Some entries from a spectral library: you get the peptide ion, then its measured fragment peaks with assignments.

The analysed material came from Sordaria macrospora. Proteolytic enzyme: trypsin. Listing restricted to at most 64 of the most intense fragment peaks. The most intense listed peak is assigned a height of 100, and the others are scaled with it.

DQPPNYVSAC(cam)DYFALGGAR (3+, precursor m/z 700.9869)
157.133 = 2%
175.119 = 14% y_1+
185.055 = 6%
191.117 = 7% internal-FA-CO
212.102 = 6% internal-PN
219.113 = 8% internal-FA
226.082 = 5% b_2-H2O+
227.067 = 12% b_2-NH3+
244.093 = 37% b_2+
251.102 = 4%
256.095 = 3%
276.063 = 16% internal-C(cam)D
301.840 = 6%
303.177 = 13% y_3+
309.156 = 14% internal-PPN
343.125 = 3%
343.171 = 5% y_4-NH3+
347.100 = 7% internal-AC(cam)D
360.198 = 80% y_4+
375.163 = 6% internal-PNY
393.120 = 2%
396.567 = 2%
413.165 = 11%
434.134 = 8% internal-SAC(cam)D
439.124 = 3% internal-C(cam)DY
444.222 = 12%
472.219 = 19% internal-PPNY
473.283 = 65% y_5+
501.307 = 3%
510.277 = 3%
543.289 = 4%
544.320 = 100% y_6+
553.252 = 3%
560.234 = 8%
571.287 = 37% internal-PPNYV
583.249 = 5%
588.227 = 4%
640.309 = 15%
641.300 = 2%
658.317 = 6% internal-PPNYVS
683.328 = 4%
687.314 = 3% a_6+
691.386 = 91% y_7+
698.288 = 3% b_6-NH3+
703.336 = 3%
711.447 = 6%
715.310 = 17% b_6+
716.299 = 10%
729.350 = 5%
814.367 = 19% b_7+
854.454 = 51% y_8+
889.379 = 4%
929.427 = 8% y_17++
929.937 = 35%
969.482 = 45% y_9+
1004.415 = 55%
1129.518 = 31% y_10+
1167.464 = 10%
1200.522 = 5%
1201.542 = 5%
1247.492 = 5% b_11+
1287.566 = 48% y_12+
1386.627 = 4% y_13+
1387.652 = 8%
Conf.: high

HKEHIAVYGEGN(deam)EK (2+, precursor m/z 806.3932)
112.087 = 3%
126.454 = 5%
126.479 = 3%
129.102 = 58% y_1-H2O+
130.086 = 10% y_1-NH3+
134.909 = 3%
147.113 = 18% y_1+
182.972 = 3%
196.632 = 7%
223.156 = 4% internal-HI-CO
240.135 = 19%
248.151 = 27% b_2-H2O+
251.151 = 6% internal-HI
258.145 = 79% y_2-H2O+
266.162 = 44% b_2+
276.155 = 97% y_2+
377.192 = 18% b_3-H2O+
391.182 = 13% y_3+
395.204 = 17% b_3+
448.204 = 19% y_4+
522.185 = 4%
532.263 = 13% b_4+
617.349 = 6% a_5+
634.155 = 4%
634.268 = 21% y_6+
644.848 = 5%
645.345 = 19% b_5+
669.316 = 7%
692.288 = 5%
733.833 = 10%
738.358 = 17%
797.325 = 37% y_7+
797.884 = 33% precursor-NH3++
813.383 = 6%
815.452 = 30% b_7+
896.400 = 12% y_8+
943.416 = 5%
967.444 = 38% y_9+
979.507 = 13%
1071.463 = 10%
1081.528 = 12%
1165.570 = 21%
1200.561 = 11% y_11-NH3+
1217.589 = 10% y_11+
1218.581 = 34%
1329.608 = 17% y_12-NH3+
1336.609 = 7%
1337.634 = 100%
1346.619 = 7% y_12+
1347.615 = 62%
1351.677 = 5%
1475.686 = 8%
Conf.: high

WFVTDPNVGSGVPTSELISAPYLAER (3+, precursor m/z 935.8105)
199.103 = 5%
199.182 = 1%
201.124 = 1% internal-VT
212.103 = 4% internal-PN
217.081 = 2% internal-TD
233.127 = 1%
268.129 = 6%
304.162 = 1% y_2+
306.159 = 6% a_2+
311.170 = 4% internal-PNV
334.153 = 9% b_2+
369.179 = 2%
375.202 = 1% y_3+
379.161 = 2%
387.188 = 2%
397.171 = 13%
415.182 = 14% internal-PTSE
420.185 = 1%
433.221 = 2% b_3+
496.238 = 1%
500.266 = 1%
527.244 = 1%
528.267 = 10% internal-PTSEL
583.309 = 2%
593.281 = 1%
611.310 = 5%
641.347 = 4% internal-PTSELI
649.292 = 7% b_5+
651.354 = 1% y_5+
679.324 = 2%
715.336 = 2%
726.345 = 2%
748.399 = 71% y_6+
750.393 = 1%
772.358 = 1%
774.404 = 2%
792.393 = 1%
809.391 = 1%
810.367 = 1%
819.435 = 39% y_7+
827.388 = 3%
860.400 = 3% b_7+
861.390 = 1%
906.467 = 100% y_8+
926.438 = 1%
942.466 = 2%
959.463 = 14% b_8+
1019.550 = 44% y_9+
1034.479 = 1%
1132.634 = 9% y_10+
1133.623 = 5%
1160.526 = 5% b_11+
1241.576 = 5% b_12-H2O+
1259.597 = 39% b_12+
1261.627 = 6%
1348.676 = 3%
1349.696 = 4%
1450.765 = 2%
1507.745 = 2%
1529.752 = 2%
1546.813 = 11% y_14+
1547.806 = 12% y_14+ isotope
1674.764 = 2%
2037.820 = 2%
Conf.: high

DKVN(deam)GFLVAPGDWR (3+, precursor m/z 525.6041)
111.043 = 3%
120.081 = 8% F immonium
126.449 = 1%
129.055 = 3%
129.102 = 2%
141.102 = 3% internal-AP-CO
143.118 = 2% internal-VA-CO
169.098 = 1% internal-AP
171.113 = 1% internal-VA
175.119 = 7% y_1+
185.166 = 3% internal-LV-CO
213.160 = 1% internal-LV
226.120 = 1% b_2-H2O+
244.130 = 3% b_2+
270.108 = 8% internal-PGD
315.653 = 20% y_5++
317.175 = 1%
320.123 = 7% internal-N(deam)GF
325.187 = 1% b_3-H2O+
343.196 = 5% b_3+
344.171 = 4% y_2-NH3+
351.173 = 1% y_6++
361.198 = 96% y_2+
391.197 = 1%
419.192 = 3% internal-VN(deam)GF
428.193 = 2%
433.207 = 4% internal-N(deam)GFL
456.182 = 1%
456.281 = 1%
458.224 = 6% b_4+
476.223 = 3% y_3+
504.281 = 1%
515.245 = 4% b_5+
532.277 = 5%
533.245 = 22% y_4+
557.278 = 2%
563.249 = 2%
570.265 = 1%
613.265 = 5% y_5-NH3+
630.301 = 100% y_5+
634.318 = 2% a_6+
644.302 = 4% b_6-H2O+
660.370 = 3%
662.314 = 36% b_6+
670.355 = 2%
676.325 = 3%
683.319 = 1% y_6-H2O+
688.362 = 3%
701.337 = 32% y_6+
730.372 = 1%
747.408 = 6% a_7+
757.382 = 6% b_7-H2O+
775.399 = 62% b_7+
800.404 = 16% y_7+
846.454 = 5%
856.459 = 2% b_8-H2O+
874.468 = 16% b_8+
1056.067 = 1%
1615.930 = 1%
Conf.: high

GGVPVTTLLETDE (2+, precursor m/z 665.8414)
102.055 = 26% E immonium
115.087 = 8%
120.082 = 21%
127.087 = 63%
129.103 = 20%
130.050 = 20% y_1-H2O+
136.076 = 10%
147.113 = 9%
148.060 = 100% y_1+
169.134 = 46%
171.113 = 8%
175.090 = 66%
189.088 = 8%
197.128 = 35%
199.072 = 10%
199.109 = 11%
199.181 = 7%
203.085 = 12%
214.119 = 20% b_3+
215.140 = 17%
217.082 = 74%
227.176 = 11%
243.135 = 25%
245.077 = 37% y_2-H2O+
263.087 = 84% y_2+
280.166 = 39% internal-PVT-H2O
298.176 = 64% internal-PVT
301.845 = 9%
311.173 = 26% b_4+
316.187 = 8% internal-TTL
328.114 = 12%
346.126 = 27% y_3-H2O+
346.176 = 9%
363.201 = 8%
364.135 = 51% y_3+
381.214 = 18%
382.246 = 24% a_5+
399.226 = 24% internal-PVTT
407.266 = 10%
410.241 = 25% b_5+
412.223 = 7%
433.263 = 59%
433.764 = 94%
457.159 = 10%
457.259 = 10%
459.264 = 8%
476.290 = 9%
493.180 = 19% y_4+
494.296 = 42%
512.308 = 41% internal-PVTTL
573.349 = 9%
588.252 = 15% y_5-H2O+
625.389 = 36% internal-PVTTLL
626.363 = 8%
668.427 = 18%
707.404 = 14% b_8-H2O+
754.443 = 16%
769.466 = 27%
865.519 = 38%
866.523 = 73%
868.506 = 7%
970.480 = 9%
1099.552 = 7% y_10-H2O+
1117.544 = 8%
Conf.: high